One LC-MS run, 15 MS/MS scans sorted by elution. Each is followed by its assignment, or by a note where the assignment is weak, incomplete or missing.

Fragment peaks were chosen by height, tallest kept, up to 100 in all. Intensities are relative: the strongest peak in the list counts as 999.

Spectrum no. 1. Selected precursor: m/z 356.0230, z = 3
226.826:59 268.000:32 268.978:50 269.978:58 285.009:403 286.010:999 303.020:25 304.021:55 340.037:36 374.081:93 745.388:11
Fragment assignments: no ion series assigned
Candidate: not identified

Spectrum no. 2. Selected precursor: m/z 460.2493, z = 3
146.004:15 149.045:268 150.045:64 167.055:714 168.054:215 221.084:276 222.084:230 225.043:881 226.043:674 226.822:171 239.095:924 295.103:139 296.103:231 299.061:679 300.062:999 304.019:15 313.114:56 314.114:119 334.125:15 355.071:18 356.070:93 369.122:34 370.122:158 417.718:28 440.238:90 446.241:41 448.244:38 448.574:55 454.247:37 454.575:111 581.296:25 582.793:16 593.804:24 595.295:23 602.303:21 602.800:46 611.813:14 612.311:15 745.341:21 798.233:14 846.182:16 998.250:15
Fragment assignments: no ion series assigned
Candidate: no confident match

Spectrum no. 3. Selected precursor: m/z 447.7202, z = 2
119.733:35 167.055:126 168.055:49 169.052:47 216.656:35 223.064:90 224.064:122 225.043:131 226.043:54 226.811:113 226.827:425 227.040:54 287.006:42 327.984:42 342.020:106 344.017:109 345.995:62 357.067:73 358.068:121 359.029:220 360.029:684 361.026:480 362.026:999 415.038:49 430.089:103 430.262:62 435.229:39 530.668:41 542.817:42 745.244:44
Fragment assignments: no ion series assigned
Candidate: no peptide assigned

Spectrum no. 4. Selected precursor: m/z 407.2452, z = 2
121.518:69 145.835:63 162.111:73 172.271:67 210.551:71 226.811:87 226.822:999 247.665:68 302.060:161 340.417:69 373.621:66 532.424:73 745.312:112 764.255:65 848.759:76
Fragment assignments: no ion series assigned
Candidate: unknown

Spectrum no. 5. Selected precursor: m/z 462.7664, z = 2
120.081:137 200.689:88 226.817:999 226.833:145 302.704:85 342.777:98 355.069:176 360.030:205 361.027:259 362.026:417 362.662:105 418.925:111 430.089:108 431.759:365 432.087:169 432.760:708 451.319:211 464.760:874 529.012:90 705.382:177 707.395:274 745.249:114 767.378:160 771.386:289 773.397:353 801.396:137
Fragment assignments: no ion series assigned
Candidate: unknown

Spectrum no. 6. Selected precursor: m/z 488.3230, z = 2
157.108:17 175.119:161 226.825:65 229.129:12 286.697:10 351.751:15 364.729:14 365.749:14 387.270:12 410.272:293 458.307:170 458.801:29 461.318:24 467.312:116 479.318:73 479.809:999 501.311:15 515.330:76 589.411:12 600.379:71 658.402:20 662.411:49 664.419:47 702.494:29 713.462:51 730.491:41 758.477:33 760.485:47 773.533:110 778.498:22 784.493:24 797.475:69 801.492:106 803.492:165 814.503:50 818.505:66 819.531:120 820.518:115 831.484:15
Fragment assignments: no ion series assigned
Candidate: not identified

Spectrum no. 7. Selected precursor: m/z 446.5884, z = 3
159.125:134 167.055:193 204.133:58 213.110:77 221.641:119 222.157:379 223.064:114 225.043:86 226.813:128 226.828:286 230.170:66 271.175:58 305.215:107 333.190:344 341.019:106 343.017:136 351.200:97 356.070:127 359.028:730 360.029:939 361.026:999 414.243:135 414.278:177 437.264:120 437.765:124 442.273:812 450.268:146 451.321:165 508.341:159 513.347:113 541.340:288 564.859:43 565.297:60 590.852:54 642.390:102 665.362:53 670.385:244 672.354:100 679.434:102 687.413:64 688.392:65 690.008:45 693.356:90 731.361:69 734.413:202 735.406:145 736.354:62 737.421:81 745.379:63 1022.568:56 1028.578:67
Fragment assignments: no ion series assigned
Candidate: unknown

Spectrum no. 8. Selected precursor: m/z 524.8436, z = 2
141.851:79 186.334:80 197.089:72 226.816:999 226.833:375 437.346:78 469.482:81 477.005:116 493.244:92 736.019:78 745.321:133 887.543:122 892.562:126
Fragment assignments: no ion series assigned
Candidate: unknown

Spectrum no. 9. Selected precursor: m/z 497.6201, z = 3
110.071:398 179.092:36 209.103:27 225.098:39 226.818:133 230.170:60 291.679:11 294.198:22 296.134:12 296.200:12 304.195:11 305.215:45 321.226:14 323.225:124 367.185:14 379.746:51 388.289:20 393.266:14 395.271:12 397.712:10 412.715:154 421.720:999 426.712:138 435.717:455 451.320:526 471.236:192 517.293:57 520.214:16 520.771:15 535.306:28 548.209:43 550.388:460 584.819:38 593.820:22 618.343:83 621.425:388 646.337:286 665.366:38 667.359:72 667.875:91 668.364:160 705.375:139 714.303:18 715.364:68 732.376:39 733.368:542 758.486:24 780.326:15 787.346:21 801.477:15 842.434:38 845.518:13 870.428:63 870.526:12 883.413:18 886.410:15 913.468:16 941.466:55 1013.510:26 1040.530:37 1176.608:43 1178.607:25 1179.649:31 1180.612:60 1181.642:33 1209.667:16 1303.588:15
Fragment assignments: no ion series assigned
Candidate: unknown

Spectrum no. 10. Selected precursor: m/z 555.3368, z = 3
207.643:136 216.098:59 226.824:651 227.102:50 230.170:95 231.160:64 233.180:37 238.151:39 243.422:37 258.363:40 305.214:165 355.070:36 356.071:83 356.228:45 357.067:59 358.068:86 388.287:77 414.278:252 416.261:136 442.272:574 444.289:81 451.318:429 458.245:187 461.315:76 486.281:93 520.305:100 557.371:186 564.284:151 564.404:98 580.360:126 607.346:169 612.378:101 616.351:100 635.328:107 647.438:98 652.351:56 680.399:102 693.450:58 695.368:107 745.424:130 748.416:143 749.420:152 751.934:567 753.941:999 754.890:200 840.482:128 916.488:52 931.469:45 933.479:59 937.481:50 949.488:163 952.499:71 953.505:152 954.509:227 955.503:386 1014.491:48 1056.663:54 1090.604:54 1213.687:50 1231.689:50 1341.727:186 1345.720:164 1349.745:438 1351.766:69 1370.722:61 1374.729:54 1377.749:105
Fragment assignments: 231.160 b1²⁺; 305.214 intact tag; 356.228 b4-NH3²⁺; 451.318 y1; 461.315 b1; 486.281 b6²⁺; 557.371 b2-NH3; 580.360 y2; 607.346 b8²⁺; 693.450 y3; 840.482 b5-NH3; 1090.604 y7; 1213.687 b8
Candidate: (+304.21)-RIPGENLEK(+304.21) (prob. 70%)

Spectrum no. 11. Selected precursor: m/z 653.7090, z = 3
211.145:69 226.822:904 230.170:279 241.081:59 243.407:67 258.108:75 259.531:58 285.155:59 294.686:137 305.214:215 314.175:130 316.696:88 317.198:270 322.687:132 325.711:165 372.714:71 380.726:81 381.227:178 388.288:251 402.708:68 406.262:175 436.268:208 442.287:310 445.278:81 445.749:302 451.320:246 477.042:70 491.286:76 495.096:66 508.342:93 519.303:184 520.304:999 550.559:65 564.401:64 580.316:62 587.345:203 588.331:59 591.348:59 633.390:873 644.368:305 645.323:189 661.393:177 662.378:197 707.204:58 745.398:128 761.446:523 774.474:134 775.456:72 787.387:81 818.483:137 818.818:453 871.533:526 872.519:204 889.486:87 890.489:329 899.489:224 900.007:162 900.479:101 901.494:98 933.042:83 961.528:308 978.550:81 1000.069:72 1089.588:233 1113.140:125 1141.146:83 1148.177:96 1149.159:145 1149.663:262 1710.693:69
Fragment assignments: no ion series assigned
Candidate: no peptide assigned

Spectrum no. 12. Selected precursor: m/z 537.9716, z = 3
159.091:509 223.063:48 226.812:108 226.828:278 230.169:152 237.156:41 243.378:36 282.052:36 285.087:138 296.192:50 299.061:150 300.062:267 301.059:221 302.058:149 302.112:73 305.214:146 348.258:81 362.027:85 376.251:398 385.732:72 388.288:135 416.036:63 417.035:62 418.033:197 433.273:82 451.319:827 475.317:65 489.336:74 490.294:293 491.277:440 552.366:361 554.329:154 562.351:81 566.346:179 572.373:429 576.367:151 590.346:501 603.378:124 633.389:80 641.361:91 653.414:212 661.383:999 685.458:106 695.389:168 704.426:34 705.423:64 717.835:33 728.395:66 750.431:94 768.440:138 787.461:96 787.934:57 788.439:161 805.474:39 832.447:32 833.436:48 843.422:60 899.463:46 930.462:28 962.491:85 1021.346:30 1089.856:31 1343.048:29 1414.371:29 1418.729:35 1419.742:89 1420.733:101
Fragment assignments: no ion series assigned
Candidate: unknown

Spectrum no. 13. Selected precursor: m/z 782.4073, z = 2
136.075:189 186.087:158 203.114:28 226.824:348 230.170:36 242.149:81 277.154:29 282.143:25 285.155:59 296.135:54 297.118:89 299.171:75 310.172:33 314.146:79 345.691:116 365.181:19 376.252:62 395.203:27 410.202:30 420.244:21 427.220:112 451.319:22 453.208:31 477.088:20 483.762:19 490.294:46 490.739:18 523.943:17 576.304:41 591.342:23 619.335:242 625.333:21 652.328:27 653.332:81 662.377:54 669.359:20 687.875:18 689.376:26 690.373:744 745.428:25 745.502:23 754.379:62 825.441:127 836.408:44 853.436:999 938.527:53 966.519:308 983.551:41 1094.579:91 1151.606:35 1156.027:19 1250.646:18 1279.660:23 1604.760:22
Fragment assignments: no ion series assigned
Candidate: unidentified

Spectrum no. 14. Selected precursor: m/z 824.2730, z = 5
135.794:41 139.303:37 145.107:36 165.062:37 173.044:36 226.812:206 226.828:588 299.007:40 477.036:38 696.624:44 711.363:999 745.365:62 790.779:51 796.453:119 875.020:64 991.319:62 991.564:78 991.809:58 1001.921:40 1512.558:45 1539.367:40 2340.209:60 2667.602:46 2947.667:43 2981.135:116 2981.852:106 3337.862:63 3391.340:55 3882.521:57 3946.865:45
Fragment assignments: no ion series assigned
Candidate: not identified

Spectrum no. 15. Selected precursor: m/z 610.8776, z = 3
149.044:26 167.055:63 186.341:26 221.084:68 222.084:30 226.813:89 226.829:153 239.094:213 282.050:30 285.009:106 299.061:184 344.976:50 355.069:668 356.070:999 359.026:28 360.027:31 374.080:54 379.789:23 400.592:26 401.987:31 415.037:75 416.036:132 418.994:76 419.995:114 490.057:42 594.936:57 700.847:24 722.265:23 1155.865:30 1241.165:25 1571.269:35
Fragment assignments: no ion series assigned
Candidate: unassigned

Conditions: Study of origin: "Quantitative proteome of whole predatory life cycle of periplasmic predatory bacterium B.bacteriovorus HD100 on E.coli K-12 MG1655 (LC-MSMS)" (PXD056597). The sample comes from Bdellovibrio bacteriovorus HD100. Sample conditions: strain: HD100 and K-12 MG1655; material: cell pellet; genotype: wild type; medium: Ca/HEPES buffer. Digested with trypsin. Note that the instrument was Orbitrap Fusion Lumos.